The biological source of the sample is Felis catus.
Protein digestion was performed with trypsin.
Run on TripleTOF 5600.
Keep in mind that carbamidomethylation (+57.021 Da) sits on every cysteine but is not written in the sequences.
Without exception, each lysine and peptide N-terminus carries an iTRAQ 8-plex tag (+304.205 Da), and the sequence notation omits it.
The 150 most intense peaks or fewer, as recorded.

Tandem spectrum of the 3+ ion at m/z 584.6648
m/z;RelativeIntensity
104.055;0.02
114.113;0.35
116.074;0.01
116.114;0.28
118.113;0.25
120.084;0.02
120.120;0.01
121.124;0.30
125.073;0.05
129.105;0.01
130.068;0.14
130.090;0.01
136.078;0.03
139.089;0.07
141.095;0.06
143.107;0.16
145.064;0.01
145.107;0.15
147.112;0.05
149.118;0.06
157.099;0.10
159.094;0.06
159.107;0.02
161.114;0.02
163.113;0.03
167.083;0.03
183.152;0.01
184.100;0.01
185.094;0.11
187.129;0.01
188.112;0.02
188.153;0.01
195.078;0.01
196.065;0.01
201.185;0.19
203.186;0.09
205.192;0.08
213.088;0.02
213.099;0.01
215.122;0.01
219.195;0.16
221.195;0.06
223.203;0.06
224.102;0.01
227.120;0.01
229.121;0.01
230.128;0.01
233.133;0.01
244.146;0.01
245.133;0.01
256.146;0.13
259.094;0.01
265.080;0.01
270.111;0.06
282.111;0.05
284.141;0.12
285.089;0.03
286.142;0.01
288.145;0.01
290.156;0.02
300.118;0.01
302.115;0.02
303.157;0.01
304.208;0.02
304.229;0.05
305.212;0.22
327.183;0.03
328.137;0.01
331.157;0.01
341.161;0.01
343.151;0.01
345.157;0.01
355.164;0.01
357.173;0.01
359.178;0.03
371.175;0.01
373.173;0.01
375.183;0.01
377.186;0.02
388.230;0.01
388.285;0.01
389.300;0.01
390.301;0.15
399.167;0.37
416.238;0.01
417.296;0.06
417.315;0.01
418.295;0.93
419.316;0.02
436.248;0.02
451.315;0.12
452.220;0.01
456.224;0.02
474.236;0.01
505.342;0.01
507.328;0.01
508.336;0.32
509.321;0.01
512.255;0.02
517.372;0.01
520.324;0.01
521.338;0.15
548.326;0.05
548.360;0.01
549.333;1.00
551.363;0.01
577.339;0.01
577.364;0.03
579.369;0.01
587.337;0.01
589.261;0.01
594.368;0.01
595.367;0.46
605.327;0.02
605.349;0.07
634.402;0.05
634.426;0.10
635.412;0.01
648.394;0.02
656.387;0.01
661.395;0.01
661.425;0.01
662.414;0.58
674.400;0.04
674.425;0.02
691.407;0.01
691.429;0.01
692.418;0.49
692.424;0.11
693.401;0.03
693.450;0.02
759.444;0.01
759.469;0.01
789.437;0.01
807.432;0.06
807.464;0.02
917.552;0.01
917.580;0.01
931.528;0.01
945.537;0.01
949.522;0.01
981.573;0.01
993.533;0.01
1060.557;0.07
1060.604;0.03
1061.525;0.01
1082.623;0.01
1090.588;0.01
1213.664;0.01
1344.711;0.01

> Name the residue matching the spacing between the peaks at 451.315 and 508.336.
The step is 57.021; glycine (G) has residue mass 57.021 and matches it.

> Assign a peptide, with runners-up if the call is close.
IMLPWDPSGK
Estimated confidence: almost certain
Other candidates: none in contention

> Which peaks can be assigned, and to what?
451.32 -> y1+, 508.34 -> y2+, 595.37 -> y3+, 692.42 -> y4+, 993.53 -> y6+, 1090.59 -> y7+, 418.30 -> b1+, 549.33 -> b2+, 662.41 -> b3+, 759.47 -> b4+, 945.54 -> b5+, 1060.56 -> b6+, 577.36 -> y3-H2O+, 674.40 -> y4-H2O+, 789.44 -> y5-H2O+, 390.30 -> a1+, 521.34 -> a2+, 634.43 -> a3+, 917.55 -> a5+, 300.12 -> DPS internal, 159.09 -> Imm-W, 305.21 -> cleaved tag, 114.11 -> reporter ion, 116.11 -> reporter ion, 118.11 -> reporter ion, 120.12 -> reporter ion

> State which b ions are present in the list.
b1, b2, b3, b4, b5 and b6.